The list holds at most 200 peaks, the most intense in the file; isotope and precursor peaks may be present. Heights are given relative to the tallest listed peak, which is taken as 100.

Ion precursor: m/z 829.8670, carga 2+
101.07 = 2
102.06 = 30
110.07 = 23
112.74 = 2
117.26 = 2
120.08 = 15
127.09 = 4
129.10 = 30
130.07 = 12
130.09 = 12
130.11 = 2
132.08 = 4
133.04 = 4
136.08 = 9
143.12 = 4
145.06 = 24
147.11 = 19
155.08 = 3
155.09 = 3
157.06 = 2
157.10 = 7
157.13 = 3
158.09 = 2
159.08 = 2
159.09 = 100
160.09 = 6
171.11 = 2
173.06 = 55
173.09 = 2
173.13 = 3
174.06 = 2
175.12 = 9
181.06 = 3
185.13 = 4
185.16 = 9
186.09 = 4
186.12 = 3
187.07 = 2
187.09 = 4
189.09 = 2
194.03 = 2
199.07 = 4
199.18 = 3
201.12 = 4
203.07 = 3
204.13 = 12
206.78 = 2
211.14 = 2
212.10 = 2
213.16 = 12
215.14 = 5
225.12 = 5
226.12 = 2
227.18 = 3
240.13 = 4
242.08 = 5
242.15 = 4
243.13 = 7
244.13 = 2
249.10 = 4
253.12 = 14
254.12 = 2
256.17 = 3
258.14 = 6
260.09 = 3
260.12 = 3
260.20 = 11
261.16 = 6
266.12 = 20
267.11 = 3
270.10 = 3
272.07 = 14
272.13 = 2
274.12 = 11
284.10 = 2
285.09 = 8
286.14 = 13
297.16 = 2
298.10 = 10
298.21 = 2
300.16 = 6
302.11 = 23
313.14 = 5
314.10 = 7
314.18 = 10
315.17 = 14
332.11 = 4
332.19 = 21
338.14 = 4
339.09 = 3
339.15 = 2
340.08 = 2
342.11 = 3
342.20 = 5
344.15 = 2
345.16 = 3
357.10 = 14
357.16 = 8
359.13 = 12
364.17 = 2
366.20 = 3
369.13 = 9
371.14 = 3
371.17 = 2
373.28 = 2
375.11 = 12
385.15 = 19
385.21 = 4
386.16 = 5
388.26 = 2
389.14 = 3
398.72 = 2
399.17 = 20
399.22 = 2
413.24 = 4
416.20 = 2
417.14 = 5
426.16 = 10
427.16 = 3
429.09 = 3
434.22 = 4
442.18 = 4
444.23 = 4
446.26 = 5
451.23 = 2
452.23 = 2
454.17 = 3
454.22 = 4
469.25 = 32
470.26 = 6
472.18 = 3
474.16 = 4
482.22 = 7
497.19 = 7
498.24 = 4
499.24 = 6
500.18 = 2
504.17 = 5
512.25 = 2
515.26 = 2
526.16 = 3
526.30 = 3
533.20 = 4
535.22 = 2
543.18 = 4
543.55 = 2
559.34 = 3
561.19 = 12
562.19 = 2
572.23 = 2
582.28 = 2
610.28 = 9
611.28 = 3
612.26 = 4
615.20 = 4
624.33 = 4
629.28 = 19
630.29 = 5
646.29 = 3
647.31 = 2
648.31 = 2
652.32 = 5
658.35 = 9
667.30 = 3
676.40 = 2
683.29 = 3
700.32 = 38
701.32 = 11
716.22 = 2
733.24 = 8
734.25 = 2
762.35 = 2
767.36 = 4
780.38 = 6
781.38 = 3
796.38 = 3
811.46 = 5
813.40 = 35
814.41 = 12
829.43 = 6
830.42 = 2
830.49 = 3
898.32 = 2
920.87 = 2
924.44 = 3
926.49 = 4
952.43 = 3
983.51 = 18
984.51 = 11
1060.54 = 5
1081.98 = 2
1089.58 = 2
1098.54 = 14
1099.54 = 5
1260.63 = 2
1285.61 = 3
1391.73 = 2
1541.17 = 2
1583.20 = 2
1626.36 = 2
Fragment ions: 101.07 [imm(Q)] | 102.06 [imm(E)] | 110.07 [imm(H)] | 129.10 [y1-H2O] | 130.09 [y1-NH3] | 130.11 [y1-H2O isotope] | 133.04 [imm(C(cam))] | 143.12 [internal GI-CO] | 145.06 [a1] | 147.11 [y1] | 157.13 [internal IA-CO] | 158.09 [internal QG-CO] | 159.09 [imm(W)] | 160.09 [imm(W) isotope] | 171.11 [internal GI] | 173.06 [b1] | 174.06 [b1 isotope] | 185.13 [internal IA] | 186.09 [internal QG] | 186.12 [y2-H2O] | 199.18 [internal II-CO] | 203.07 [internal SD] | 204.13 [y2] | 227.18 [internal II] | 242.08 [b2-H2O] | 260.09 [b2] | 266.12 [internal HQ] | 270.10 [internal C[Carbamidomethyl]H-CO] | 274.12 [internal DW-CO] | 286.14 [internal DGI] | 298.10 [internal C[Carbamidomethyl]H] | 298.21 [internal IIA] | 302.11 [internal DW] | 314.18 [y3-H2O] | 315.17 [y3-NH3] | 332.19 [y3] | 345.16 [internal IAC[Carbamidomethyl]] | 357.10 [b3-H2O] | 359.13 [internal WDG] | 369.13 [internal AC[Carbamidomethyl]H] | 371.14 [internal SDW-H2O] | 375.11 [b3] | 389.14 [internal SDW] | 399.22 [internal DGII] | 417.14 [internal DWD] | 426.16 [internal C[Carbamidomethyl]HQ] | 427.16 [internal C[Carbamidomethyl]HQ isotope] | 469.25 [y4] | 470.26 [y4 isotope] | 474.16 [internal DWDG] | 482.22 [internal IAC[Carbamidomethyl]H] | 497.19 [internal AC[Carbamidomethyl]HQ] | 504.17 [internal SDWD] | 533.20 [a4] | 543.18 [b4-H2O] | 561.19 [b4] | 612.26 [y5-NH3] | 629.28 [y5] | 630.29 [y5 isotope] | 683.29 [y6-NH3] | 700.32 [y6] | 701.32 [y6 isotope] | 733.24 [b6] | 734.25 [b6 isotope] | 796.38 [y7-NH3] | 813.40 [y7] | 814.41 [y7 isotope] | 926.49 [y8] | 983.51 [y9] | 984.51 [y9 isotope] | 1098.54 [y10] | 1099.54 [y10 isotope]
Interpretation: [Carbamyl]-ESDWDGIIAC[Carbamidomethyl]HQGK
Certainty: 0.99
Next best: none close
PTMs: carbamylation on the N-terminus and carbamidomethylation on C10
Elemental formula: C69H103N21O25S
Error: +2.4 ppm

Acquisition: The sample comes from Homo sapiens. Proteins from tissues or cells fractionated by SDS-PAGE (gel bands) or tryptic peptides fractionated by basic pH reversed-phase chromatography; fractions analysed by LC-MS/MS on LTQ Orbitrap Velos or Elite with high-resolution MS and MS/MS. Sample details: clinical group: histologically normal; time: adult; material: CD4+ T cells; extract: basic reversed-phase peptide fractionation; method: basic reversed-phase fractionation, LTQ Orbitrap Velos; fraction: 15. Proteins were proteolysed with trypsin. These are HCD spectra.